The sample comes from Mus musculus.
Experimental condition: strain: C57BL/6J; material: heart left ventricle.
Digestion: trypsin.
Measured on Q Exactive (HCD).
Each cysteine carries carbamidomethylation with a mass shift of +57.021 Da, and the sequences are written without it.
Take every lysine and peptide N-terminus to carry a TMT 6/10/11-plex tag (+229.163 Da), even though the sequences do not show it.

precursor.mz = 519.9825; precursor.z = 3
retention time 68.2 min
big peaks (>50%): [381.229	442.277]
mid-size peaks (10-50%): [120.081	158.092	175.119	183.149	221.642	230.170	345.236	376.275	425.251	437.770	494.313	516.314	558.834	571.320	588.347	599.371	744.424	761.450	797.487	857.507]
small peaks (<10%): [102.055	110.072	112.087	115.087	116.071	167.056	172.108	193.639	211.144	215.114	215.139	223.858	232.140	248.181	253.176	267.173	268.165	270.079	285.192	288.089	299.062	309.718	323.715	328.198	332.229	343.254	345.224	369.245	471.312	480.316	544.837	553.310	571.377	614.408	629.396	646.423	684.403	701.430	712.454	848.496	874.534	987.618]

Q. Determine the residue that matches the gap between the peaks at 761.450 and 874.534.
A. The peaks are 113.084 apart, matching leucine or isoleucine (L/I) with residue mass 113.084.

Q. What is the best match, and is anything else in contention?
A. RFLDLLEPLGR
Estimated confidence: 99%
Also possible: none in contention

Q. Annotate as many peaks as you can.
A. imm(E) at 102.055; imm(R-NH3) at 112.087; imm(F) at 120.081; y1-NH3 at 158.092; y1 at 175.119; internal PL-CO at 183.149; b1²⁺ at 193.639; internal PL at 211.144; y2-NH3 at 215.114; y4²⁺ at 221.642; intact tag at 230.170; y2 at 232.140; b2²⁺ at 267.173; internal PLG at 268.165; b3²⁺ at 323.715; y3-NH3 at 328.198; y3 at 345.224; b4²⁺ at 381.229; y4-NH3 at 425.251; b5²⁺ at 437.770; y4 at 442.277; b6²⁺ at 494.313; b2-NH3 at 516.314; y5-H2O at 553.310; b7²⁺ at 558.834; y5 at 571.320; b3-NH3 at 629.396; b3 at 646.423; y6 at 684.403; b4-NH3 at 744.424; b4 at 761.450; y7 at 797.487; b5-NH3 at 857.507; b5 at 874.534; b6 at 987.618

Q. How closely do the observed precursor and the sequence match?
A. The m/z should be 519.9820 in theory, so the error is +1.0 ppm.

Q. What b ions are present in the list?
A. b1, b2, b3, b4, b5, b6 and b7.

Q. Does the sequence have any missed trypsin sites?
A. The enzyme failed to cut after R1, giving a count of 1.

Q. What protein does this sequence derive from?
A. Spectrin beta chain, erythrocytic (Sptb, P15508), residues 1451 to 1461.